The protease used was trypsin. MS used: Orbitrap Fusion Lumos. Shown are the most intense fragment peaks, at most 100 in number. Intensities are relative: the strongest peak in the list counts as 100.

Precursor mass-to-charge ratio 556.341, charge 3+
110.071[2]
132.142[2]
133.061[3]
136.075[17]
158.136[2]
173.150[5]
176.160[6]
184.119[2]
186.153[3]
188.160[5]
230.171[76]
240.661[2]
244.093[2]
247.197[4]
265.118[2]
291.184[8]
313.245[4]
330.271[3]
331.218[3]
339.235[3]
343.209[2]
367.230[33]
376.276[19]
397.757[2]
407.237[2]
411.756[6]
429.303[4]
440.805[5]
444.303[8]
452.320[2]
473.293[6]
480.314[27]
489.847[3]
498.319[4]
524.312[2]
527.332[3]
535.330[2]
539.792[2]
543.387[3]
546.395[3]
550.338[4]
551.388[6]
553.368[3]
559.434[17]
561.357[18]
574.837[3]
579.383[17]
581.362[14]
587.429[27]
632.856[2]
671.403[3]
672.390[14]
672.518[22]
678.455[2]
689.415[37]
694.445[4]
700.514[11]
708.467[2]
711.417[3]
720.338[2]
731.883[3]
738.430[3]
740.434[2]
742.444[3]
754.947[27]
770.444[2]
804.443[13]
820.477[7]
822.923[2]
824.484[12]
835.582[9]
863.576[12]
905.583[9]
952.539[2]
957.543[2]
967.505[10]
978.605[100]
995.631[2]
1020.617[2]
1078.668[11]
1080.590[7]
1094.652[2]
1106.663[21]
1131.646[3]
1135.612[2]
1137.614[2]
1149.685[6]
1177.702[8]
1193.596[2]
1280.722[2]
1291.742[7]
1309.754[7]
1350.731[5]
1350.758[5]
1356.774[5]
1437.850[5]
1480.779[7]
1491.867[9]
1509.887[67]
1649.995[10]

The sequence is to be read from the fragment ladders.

The uncharged mass of the precursor at m/z 556.341 (3+) is 1666.001 Da.

The y ions, taken from the C-terminus, build up from water plus a proton (19.018):
y1 376.276: +357.258 = K(+229.16)
y3 561.357: +185.081 = a mass that would fit A + N, or G + Q
y4 689.415: +128.058 = Q
y5 804.443: +115.028 = D
y6 967.505: +163.062 = Y
y7 1080.590: +113.085 = L/I
What remains between the final y ion and the whole peptide (MH+)? 586.42 = K(+229.16) with the terminal +229.16

Starting from a proton (1.007), the b series reads from the N-terminus:
b1 587.429: +586.422 = K(+229.16) with the terminal +229.16
b2 700.514: +113.085 = L/I
b3 863.576: +163.062 = Y
b4 978.605: +115.029 = D
b5 1106.663: +128.058 = Q
b6 1177.702: +71.039 = A
b7 1291.742: +114.040 = N
Gap from the last b ion to MH+ - H2O: 357.26 = K(+229.16)

This spectrum was matched to [TMT6plex]-K[TMT6plex]LYDQANK[TMT6plex], which has a computed mass of 1666.002 Da. Telling L from I takes more than these masses.

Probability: 99%
Annotated peaks:
  978.61 b4
  230.17 tag ion
  689.42 y4
  587.43 b1
  672.52 a2
  1106.66 b5
  376.28 y1
  561.36 y3
  559.43 a1
  136.08 immonium Y
  672.39 y4-NH3
  804.44 y5
  863.58 b3
  1078.67 a5
  700.51 b2
  967.51 y6
  835.58 a3
  1177.70 b6
  1291.74 b7
  1080.59 y7
  473.29 y2-NH3
  550.34 p-H2O+++
  671.40 y4-H2O
  244.09 int. DQ